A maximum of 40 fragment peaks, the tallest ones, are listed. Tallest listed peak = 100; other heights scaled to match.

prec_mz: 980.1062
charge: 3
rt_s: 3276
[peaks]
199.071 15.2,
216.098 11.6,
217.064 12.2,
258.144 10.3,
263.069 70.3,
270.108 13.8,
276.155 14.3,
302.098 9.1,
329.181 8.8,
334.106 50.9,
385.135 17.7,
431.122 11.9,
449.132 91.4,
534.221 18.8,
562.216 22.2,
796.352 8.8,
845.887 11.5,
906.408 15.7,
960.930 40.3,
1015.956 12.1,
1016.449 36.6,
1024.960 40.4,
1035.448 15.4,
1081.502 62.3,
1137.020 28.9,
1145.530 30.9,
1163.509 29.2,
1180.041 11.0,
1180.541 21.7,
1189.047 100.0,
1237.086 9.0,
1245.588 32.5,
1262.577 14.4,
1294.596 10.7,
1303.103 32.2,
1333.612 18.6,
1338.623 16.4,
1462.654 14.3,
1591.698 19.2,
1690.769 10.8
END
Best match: M[Oxidation]DADLSQLQTEVEEAVQEC[Carbamidomethyl]RNAEEK
Confidence in the match: almost certain
Molecular formula: C117H192N34O50S2; Bonds covered: 17 of 24; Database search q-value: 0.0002; Neutral mass: 2937.297 Da; Residues whose order the peaks leave open: M1-D2, T10-E11, C19-E23, E24-K25
Explained peaks:
mz,ion
199.07,b2-64
216.10,internal-SQ
258.14,y2-18
263.07,b2
270.11,b3-64
276.16,y2
302.10,internal-DAD
329.18,internal-LSQ
334.11,b3
385.14,b4-64
431.12,b4-18
449.13,b4
534.22,a5
562.22,b5
796.35,y13^2
845.89,y14^2
906.41,y7
960.93,y16^2
1015.96,y17-18^2
1016.45,y17-17^2
1024.96,y17^2
1035.45,y8
1081.50,y18^2
1137.02,y19-17^2
1145.53,y19^2
1163.51,y9
1180.04,y20-18^2
1180.54,y20-17^2
1189.05,y20^2
1237.09,y21-17^2
1245.59,y21^2
1262.58,y10
1294.60,y22-17^2
1303.10,y22^2
1333.61,y11
1338.62,y23^2
1462.65,y12
1591.70,y13
1690.77,y14

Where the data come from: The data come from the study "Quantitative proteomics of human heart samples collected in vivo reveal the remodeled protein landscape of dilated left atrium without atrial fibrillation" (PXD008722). Organism: Homo sapiens. Conditions of this sample: material: right atrium biopsy; clinical group: mitral valve regurgitation; fraction: 12. Digest: trypsin. Spectra were acquired by HCD fragmentation; the instrument was Q Exactive.